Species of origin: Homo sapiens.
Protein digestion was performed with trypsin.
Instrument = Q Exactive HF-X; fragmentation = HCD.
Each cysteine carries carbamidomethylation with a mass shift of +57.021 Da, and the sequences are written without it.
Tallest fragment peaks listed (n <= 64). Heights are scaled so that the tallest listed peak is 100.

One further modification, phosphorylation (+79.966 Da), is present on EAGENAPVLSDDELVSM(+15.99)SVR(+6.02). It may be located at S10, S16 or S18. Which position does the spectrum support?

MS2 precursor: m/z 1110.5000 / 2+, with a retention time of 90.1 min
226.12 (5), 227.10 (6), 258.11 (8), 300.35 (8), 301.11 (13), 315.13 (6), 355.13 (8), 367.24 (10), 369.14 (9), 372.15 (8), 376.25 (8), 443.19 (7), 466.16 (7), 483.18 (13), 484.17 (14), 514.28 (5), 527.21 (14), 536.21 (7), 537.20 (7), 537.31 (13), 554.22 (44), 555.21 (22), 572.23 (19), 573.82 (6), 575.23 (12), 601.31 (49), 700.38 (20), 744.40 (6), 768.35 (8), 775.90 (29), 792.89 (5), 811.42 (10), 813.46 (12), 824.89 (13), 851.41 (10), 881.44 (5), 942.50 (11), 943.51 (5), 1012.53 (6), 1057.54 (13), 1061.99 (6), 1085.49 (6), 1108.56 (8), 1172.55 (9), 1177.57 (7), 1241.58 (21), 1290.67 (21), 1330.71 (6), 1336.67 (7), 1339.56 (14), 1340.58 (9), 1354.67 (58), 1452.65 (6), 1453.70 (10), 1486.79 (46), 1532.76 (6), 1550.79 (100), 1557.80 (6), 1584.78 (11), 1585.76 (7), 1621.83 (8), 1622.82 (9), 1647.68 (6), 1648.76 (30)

S10 fits y5 at 601.31, y6 at 700.38 and y9 at 1057.54; the alternative, S16, fails to. When tested against y5 at 601.31, y6 at 700.38 and y9 at 1057.54, the placement at S10 holds and the placement at S18 does not. S10 bears the modification, and the peptide is EAGENAPVLS(+79.97)DDELVSM(+15.99)SVR(+6.02).

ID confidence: 0.99
Annotated peaks: 258.11 b3, 301.11 GEN internal, 315.13 ENA internal, 367.24 y3, 369.14 b4-H2O, 372.15 AGEN internal, 483.18 b5-H2O, 484.17 b5-NH3, 514.28 y4, 537.31 y5-CH4SO, 554.22 b6-H2O, 555.21 b6-NH3, 572.23 b6, 601.31 y5, 700.38 y6, 768.35 b8, 775.90 y14-H3PO4²⁺, 792.89 y14-CH4SO²⁺, 811.42 y15-H3PO4²⁺, 813.46 y7, 824.89 y14²⁺, 851.41 y15-H2O²⁺, 881.44 b9, 942.50 y8, 1057.54 y9, 1108.56 y10-CH4SO, 1172.55 y10, 1241.58 y11-H3PO4, 1339.56 y11, 1354.67 y12-H3PO4, 1452.65 y12, 1550.79 y14-H3PO4, 1621.83 y15-H3PO4, 1648.76 y14